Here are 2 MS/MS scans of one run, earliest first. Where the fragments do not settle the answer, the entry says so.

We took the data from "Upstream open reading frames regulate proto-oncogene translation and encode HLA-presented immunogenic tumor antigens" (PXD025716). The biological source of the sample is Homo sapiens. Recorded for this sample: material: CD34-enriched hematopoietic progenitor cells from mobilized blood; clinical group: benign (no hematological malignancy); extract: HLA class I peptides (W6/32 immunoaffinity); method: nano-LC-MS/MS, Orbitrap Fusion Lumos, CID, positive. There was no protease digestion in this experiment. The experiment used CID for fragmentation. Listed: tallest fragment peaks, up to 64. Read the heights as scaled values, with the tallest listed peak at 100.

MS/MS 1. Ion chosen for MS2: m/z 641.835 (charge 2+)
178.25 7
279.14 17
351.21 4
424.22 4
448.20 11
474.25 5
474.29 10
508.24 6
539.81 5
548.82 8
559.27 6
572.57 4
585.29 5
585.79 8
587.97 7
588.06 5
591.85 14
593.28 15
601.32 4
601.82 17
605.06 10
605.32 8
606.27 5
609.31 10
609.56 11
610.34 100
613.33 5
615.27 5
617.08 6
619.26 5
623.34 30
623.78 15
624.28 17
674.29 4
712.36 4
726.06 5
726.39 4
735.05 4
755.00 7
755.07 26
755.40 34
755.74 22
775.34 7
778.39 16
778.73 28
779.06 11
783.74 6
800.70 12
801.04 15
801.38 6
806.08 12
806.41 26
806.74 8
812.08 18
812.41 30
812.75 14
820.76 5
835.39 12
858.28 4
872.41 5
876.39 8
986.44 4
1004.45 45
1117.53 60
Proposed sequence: no peptide assigned
Several fragments fit a peptide of similar m/z: FYHPETTQLM[Oxidation] [z=2] - y2 279.14, b3 448.20, y4 508.24, b5 674.29, b6 775.34, y7 835.39, b7 876.39, b8 1004.45, b9 1117.53

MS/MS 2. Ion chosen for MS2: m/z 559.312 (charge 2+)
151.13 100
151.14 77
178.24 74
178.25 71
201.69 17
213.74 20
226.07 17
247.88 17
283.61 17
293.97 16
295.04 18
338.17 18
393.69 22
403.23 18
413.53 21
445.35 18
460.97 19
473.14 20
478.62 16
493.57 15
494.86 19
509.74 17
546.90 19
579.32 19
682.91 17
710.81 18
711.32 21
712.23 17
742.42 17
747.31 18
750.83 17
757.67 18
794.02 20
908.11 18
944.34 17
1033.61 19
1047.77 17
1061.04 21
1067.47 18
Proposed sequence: unknown